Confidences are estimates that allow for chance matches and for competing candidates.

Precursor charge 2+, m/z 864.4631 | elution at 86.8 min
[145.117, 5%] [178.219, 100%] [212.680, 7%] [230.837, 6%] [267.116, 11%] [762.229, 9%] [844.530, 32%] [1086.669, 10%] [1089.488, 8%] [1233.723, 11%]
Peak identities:
844.530  y8
1086.669  y9 +K[GG]
1233.723  y10 +F
267.116  a2
First choice: YMEAFK[GG]PFLGIGLK (0.60)

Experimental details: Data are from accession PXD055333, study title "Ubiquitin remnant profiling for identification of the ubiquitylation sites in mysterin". The specimen is from Homo sapiens. Recorded for this sample: strain: HEK293T; material: cells; genotype: mysterin RING finger and RZ finger mutant (H4014N/H4509A) overexpression; extract: K-ε-GG ubiquitin remnant peptide enrichment. For digestion, trypsin was used. Fragmentation was carried out by HCD, with Orbitrap Fusion Lumos as the instrument.